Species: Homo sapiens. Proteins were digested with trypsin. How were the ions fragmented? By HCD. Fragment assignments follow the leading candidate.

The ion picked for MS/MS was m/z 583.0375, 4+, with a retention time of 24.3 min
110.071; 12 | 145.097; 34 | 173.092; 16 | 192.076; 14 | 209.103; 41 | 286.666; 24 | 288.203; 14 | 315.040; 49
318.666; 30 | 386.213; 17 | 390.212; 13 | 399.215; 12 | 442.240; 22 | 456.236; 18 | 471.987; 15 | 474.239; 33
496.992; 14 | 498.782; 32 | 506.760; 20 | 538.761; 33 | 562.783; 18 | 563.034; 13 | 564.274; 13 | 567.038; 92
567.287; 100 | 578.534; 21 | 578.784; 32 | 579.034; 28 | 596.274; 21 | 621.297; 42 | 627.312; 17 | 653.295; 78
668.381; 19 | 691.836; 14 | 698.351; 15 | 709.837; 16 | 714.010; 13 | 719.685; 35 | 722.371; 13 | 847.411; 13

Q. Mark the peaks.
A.
y5(2+)	318.666
y8(2+) +PVD	474.239
y9(2+) +E	538.761
y10(2+) +D	596.274
y11(2+) +N	653.295
y12(2+) +I	709.837
y19(3+)	719.685
b2 +TA	173.092
b4 +GR	386.213
b7 +PGK	668.381
b8(2+) +E	399.215
b9(2+) +N	456.236
b12(2+) +IND	627.312
b13(2+) +E	691.836
b16(2+) +PVD	847.411
y5-CH4SO(2+)	286.666
y8-CH4SO(2+)	442.240
y9-CH4SO(2+)	506.760
y10-CH4SO(2+)	564.274
y11-CH4SO(2+)	621.297
b8-H2O(2+)	390.212
a2	145.097
precursor-CH4SO(4+)	567.038
precursor-H2O(4+)	578.534
precursor-NH3(4+)	578.784
precursor-CH4SO(4+) isotope	567.287
precursor-NH3(4+) isotope	579.034

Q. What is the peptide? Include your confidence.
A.
  TAGRPGKENINDEPVDM[Oxidation]SARR (confidence 0.99)

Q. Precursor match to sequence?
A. Calc. m/z 583.0383, error -1.4 ppm.

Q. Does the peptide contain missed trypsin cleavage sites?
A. 2 found, after K7 and R20.